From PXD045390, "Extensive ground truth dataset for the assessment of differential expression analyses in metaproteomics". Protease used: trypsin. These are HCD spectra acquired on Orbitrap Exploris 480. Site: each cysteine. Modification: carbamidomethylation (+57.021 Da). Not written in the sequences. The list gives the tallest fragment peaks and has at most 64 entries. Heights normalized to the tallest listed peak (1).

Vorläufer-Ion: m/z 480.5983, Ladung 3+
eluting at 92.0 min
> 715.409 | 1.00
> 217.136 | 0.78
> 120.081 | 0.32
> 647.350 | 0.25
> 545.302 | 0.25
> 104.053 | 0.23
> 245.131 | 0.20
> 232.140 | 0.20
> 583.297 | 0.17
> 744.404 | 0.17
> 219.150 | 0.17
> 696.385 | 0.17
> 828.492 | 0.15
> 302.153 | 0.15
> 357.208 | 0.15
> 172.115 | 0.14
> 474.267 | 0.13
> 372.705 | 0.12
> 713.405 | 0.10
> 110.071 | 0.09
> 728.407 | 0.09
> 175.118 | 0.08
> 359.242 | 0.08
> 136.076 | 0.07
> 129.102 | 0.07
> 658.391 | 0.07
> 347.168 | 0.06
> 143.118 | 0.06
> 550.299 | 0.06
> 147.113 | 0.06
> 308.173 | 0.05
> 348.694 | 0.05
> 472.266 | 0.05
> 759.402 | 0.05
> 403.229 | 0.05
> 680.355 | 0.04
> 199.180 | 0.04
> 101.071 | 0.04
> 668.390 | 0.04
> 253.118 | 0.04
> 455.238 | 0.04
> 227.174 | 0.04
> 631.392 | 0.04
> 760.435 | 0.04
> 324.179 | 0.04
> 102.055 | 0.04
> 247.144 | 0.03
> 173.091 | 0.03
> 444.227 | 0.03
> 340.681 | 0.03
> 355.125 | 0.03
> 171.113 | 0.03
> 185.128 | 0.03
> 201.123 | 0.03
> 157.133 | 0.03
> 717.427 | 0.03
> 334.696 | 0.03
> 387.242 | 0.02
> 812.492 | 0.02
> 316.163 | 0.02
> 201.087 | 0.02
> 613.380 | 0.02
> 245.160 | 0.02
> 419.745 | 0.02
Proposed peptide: GLHFQIPPFAQGK [leaning]; alternatively GLHFQLPPFAQGK [doubtful]
Annotated peaks for the leading candidate:
Imm-F: 120.08
y(6): 647.35
b(5): 583.30
y(7): 744.40
b(6): 696.39
y(7)++: 372.71
Imm-H: 110.07
y(1)-H2O: 129.10
a(2): 143.12
y(5): 550.30
y(1): 147.11
b(3): 308.17
b(6)++: 348.69
y(4): 403.23
Imm-Q: 101.07
a(6): 668.39
b(4): 455.24
y(6)++: 324.18
int(PFAQ): 444.23
b(2): 171.11
int(PFA): 316.16
Another precursor seems to contribute: MLGLADLAR, 2+, precursor 480.27. Ions: y(1) 175.12, b(2) 245.13, b(3) 302.15, y(3) 359.24, y(4) 474.27, y(5) 545.30, y(6) 658.39, y(7) 715.41, y(8) 828.49